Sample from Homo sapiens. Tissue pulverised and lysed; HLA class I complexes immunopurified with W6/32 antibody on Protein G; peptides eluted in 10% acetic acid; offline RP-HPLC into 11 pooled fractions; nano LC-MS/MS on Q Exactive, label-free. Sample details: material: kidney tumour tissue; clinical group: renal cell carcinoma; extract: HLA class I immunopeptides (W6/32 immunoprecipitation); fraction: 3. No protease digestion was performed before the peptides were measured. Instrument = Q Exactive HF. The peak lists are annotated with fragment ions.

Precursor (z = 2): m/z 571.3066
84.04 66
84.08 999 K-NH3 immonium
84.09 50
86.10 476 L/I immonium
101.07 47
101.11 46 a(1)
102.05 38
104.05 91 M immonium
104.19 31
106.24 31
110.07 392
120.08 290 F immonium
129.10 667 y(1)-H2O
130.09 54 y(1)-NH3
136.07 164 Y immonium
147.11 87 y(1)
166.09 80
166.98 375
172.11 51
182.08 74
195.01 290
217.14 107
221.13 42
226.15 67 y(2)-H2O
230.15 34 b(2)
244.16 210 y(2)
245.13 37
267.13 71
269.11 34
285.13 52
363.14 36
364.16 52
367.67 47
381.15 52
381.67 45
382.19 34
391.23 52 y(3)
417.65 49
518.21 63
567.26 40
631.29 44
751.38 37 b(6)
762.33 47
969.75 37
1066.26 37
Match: KTMNIYFPK [0.98]
Modified residues: none
Formula: C54H84N12O13S
Precursor mass error: -1.3 ppm
Bond coverage: 4 of 8
Organism: Homo sapiens
Measured neutral mass: 1140.599 Da
Order taken from the database: K1-T2, M3-Y6